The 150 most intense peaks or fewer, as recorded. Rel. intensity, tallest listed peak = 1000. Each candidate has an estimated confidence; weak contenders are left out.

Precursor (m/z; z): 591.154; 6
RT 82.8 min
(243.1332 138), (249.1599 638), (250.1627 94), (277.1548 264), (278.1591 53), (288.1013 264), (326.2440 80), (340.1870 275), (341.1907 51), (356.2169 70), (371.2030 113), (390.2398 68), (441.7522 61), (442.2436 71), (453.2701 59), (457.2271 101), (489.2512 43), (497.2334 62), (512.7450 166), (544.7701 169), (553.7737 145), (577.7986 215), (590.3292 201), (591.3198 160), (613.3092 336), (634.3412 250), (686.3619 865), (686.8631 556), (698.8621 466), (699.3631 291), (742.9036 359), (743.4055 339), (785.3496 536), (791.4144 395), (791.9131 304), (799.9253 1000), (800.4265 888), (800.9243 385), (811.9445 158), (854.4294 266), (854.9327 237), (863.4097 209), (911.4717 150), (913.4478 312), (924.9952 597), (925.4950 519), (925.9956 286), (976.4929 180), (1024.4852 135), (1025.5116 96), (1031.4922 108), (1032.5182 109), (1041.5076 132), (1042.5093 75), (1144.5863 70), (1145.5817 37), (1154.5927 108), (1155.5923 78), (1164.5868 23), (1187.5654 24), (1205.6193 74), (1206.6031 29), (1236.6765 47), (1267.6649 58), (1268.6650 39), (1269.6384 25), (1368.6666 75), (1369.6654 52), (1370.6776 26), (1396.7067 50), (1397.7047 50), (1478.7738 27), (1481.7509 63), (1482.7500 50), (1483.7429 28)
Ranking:
#1 VLLYLMSPRDPAHTVPELIELLQKGDGNAHSK (0.90)
Molecular formula: C158H257N43O47S | Calculated monoisotopic mass: 3540.8763 Da | Intensity explained: 38% | Bond coverage: 12 of 31 | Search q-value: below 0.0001 | Observed mass: 3540.880 Da | Order not shown by the fragments: V1-L3, Y4-V15, P16-E17, G25-D26, G27-N28, H30-K32
Identified fragments: y(17) 2+ = 924.9952 | y(8) = 785.3496 | y(17) 2+ 13C = 925.4950 | y(13) 2+ = 698.8621 | y(6) = 613.3092 | y(9) = 913.4478 | y(13) 2+ 13C = 699.3631 | y(17) 2+ 13C2 = 925.9956 | int. PEL = 340.1870 | y(12) 2+ = 634.3412 | y(11) 2+ = 577.7986 | y(10)-NH3 2+ = 512.7450 | y(15) 2+ = 811.9445 | y(10)-NH3 = 1024.4852 | y(10) = 1041.5076 | y(3) = 371.2030 | y(11) = 1154.5927 | y(9) 2+ = 457.2271 | b(3) = 326.2440 | y(11) 13C = 1155.5923 | y(10) 13C = 1042.5093 | y(4) = 442.2436 | int. ELI = 356.2169 | int. LLY = 390.2398 | int. PELI = 453.2701 | y(12) = 1267.6649 | int. SPR = 341.1907 | y(13) 13C = 1397.7047 | y(13) = 1396.7067 | y(12) 13C = 1268.6650

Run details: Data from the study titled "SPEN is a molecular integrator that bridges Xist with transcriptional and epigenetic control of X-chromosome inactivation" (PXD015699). Sample species: Mus musculus. For digestion, trypsin was used. Note that the data were acquired on Q Exactive HF-X with HCD fragmentation.